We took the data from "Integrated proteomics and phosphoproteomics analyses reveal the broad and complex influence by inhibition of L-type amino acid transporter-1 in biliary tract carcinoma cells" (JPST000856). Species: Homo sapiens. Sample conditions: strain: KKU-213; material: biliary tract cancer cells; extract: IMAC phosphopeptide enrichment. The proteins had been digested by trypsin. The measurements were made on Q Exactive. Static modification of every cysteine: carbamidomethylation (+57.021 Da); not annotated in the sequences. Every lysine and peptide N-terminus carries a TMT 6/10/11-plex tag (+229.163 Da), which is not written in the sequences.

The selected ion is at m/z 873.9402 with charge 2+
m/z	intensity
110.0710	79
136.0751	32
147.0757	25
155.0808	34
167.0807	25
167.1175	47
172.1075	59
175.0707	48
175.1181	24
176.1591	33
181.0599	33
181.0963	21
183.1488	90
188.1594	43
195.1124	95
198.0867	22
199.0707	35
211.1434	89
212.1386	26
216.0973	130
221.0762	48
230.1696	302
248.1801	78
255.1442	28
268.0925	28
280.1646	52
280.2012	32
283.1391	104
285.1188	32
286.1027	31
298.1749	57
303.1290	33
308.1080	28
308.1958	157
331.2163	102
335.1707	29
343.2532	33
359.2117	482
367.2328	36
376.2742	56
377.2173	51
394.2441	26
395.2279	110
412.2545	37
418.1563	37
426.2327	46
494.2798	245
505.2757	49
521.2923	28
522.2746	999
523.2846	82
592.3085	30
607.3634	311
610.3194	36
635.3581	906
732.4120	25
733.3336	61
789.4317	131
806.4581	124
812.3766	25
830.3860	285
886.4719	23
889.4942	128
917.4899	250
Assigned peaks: b2 = 522.2746; b3 = 635.3581; b1 = 359.2117; a3 = 607.3634; whole tag = 230.1696; y8 = 830.3860; b6 = 917.4899; a2 = 494.2798; int PPL = 308.1958; b5 = 789.4317; int SQ = 216.0973; a6 = 889.4942; int PPLS = 395.2279; int PGQ = 283.1391; a1 = 331.2163; int PP = 195.1124; int IP-28 = 183.1488; int IP = 211.1434; int PPLSQ = 523.2846; y7 = 733.3336; int PLS = 298.1749; int PLS-18 = 280.1646; y2 = 221.0762; int SS = 175.0707; int PP-28 = 167.1175; int PLSQ = 426.2327; y4-18 = 418.1563; int PPLSQS = 610.3194; int PG = 155.0808; int SQS = 303.1290; imm Y = 136.0751; int SQS-18 = 285.1188; y3 = 308.1080; y8-18 = 812.3766; b4 = 732.4120; int SS-28 = 147.0757; int SQ-18 = 198.0867
Best match: EYIPGQPPLSQSSD, 99%
Monoisotopic mass: 1745.8675 Da | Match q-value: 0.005 | Protein: Bifunctional glutamate/proline--tRNA ligase (EPRS1, P07814) | Protein's organism: Homo sapiens